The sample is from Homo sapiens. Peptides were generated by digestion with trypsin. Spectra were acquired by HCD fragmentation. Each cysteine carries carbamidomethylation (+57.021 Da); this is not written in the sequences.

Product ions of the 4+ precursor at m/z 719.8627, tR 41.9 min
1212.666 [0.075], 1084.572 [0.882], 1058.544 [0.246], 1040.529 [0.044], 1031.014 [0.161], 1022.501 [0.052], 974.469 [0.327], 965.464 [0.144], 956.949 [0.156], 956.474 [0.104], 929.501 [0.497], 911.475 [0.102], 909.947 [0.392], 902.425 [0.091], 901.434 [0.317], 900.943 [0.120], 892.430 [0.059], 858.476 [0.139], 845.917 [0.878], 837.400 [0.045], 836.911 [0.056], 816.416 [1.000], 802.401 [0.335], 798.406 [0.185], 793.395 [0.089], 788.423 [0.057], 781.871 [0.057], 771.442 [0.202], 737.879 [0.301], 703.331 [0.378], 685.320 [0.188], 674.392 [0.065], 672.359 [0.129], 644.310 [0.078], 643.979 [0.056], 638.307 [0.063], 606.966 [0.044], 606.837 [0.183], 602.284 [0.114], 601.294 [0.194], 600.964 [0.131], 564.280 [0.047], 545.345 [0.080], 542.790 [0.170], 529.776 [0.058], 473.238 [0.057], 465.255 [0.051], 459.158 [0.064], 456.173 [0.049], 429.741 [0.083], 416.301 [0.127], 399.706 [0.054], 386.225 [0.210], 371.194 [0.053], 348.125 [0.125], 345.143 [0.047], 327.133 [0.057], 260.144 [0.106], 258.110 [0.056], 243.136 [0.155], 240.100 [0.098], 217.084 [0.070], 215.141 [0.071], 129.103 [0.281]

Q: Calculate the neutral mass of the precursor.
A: Using (m/z − 1.00728) × 4, the mass is 2875.422 Da.

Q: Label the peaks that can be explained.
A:
416.301	y(3)
545.345	y(4)
674.392	y(5)
771.442	y(6)
386.225	y(6)(2+)
858.476	y(7)
429.741	y(7)(2+)
1084.572	y(9)
542.790	y(9)(2+)
1212.666	y(10)
606.837	y(10)(2+)
672.359	y(11)(2+)
737.879	y(12)(2+)
802.401	y(13)(2+)
845.917	y(14)(2+)
564.280	y(14)(3+)
909.947	y(15)(2+)
606.966	y(15)(3+)
974.469	y(16)(2+)
1031.014	y(17)(2+)
473.238	b(4)
602.284	b(5)
703.331	b(6)
816.416	b(7)
929.501	b(8)
465.255	b(8)(2+)
1058.544	b(9)
529.776	b(9)(2+)
129.103	y(1)-H2O
793.395	y(13)-H2O(2+)
836.911	y(14)-H2O(2+)
837.400	y(14)-NH3(2+)
900.943	y(15)-H2O(2+)
901.434	y(15)-NH3(2+)
965.464	y(16)-H2O(2+)
1022.501	y(17)-NH3(2+)
685.320	b(6)-H2O
798.406	b(7)-H2O
399.706	b(7)-H2O(2+)
1040.529	b(9)-H2O
788.423	a(7)
215.141	int. TI
217.084	int. SE
240.100	int. EQ-H2O
243.136	int. LE
258.110	int. EQ
260.144	int. MK
327.133	int. TNE-H2O
345.143	int. TNE
348.125	int. SEM
371.194	int. LEQ

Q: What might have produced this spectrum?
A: KTNEETILEQSEMMKPESPEEIRK
Estimated probability: 0.99

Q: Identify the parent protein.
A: Sterile alpha motif domain-containing protein 15 (SAMD15, Q9P1V8), residues 343 to 366.

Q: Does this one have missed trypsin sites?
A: Yes, 2; the enzyme did not cut after K1 and R23.

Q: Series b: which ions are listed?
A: b4, b5, b6, b7, b8 and b9.